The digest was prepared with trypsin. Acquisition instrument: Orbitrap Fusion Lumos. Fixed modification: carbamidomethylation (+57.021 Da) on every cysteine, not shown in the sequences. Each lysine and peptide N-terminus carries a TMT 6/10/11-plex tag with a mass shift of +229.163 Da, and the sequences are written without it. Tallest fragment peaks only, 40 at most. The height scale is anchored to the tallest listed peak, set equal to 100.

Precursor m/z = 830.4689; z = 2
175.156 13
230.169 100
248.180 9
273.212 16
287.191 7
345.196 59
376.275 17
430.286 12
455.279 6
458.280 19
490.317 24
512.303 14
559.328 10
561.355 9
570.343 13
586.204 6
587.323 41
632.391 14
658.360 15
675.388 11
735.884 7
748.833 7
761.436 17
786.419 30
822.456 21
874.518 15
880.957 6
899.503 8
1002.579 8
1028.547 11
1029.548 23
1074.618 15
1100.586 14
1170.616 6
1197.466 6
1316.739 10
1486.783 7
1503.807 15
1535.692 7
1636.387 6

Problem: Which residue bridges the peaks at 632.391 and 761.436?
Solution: The match is glutamate (E): gap 129.045, residue mass 129.043.

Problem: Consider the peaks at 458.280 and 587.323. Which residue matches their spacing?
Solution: Spacing 129.043 -> glutamate (E), residue mass 129.043.

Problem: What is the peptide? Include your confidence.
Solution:
#1 DLEAQIEAANK (confidence 0.99)

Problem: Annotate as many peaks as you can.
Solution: 230.17 = tag ion, 345.20 = b1, 587.32 = b3, 786.42 = b5, 490.32 = y2, 458.28 = b2, 376.28 = y1, 761.44 = y5, 658.36 = b4, 874.52 = y6, 632.39 = y4, 430.29 = a2, 1028.55 = b7, 559.33 = a3, 561.36 = y3, 1002.58 = y7, 899.50 = b6, 1170.62 = b9

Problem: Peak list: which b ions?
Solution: b1, b2, b3, b4, b5, b6, b7 and b9.

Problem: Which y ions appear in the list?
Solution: y1, y2, y3, y4, y5, y6 and y7.

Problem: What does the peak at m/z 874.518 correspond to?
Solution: m/z 874.518 is due to y6, that is, the last 6 residues (IEAANK), charge 1+.